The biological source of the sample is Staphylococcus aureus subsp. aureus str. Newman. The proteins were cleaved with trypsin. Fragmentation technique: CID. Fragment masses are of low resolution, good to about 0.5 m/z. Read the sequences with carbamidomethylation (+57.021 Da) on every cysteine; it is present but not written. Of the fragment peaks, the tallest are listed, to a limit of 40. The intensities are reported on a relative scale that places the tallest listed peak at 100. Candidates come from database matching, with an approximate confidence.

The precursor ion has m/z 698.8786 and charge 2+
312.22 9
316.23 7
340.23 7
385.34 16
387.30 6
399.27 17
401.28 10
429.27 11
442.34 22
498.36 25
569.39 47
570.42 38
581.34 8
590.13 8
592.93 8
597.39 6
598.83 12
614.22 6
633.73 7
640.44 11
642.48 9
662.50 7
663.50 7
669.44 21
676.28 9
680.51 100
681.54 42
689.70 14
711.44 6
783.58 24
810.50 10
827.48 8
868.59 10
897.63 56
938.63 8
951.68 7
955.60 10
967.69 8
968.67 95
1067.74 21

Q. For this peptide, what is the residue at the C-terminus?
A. It is lysine (K).

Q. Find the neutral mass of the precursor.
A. Using (m/z − 1.00728) × 2, the mass is 1395.743 Da.

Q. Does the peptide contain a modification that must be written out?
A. Yes, this peptide carries a heavy SILAC label on K13.

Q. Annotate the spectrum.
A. 442.34: y4, 669.44: y6, 783.58: y7, 897.63: y8, 968.67: y9, 1067.74: y10, 598.83: y11++, 642.48: y12++, 429.27: b4, 827.48: b8, 955.60: b9, 951.68: y9-NH3, 312.22: b3-H2O, 597.39: b6-NH3, 711.44: b7-NH3, 810.50: b8-NH3, 938.63: b9-NH3, 401.28: a4

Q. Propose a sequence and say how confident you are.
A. ISEVANNVQSTVK[Label:13C(6)15N(2)]
Probability: 99%

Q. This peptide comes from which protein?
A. Uncharacterized protein (NWMN_1135, A0A0H3KCE0), residues 82 to 94.

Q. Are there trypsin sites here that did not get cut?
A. No missed cleavages.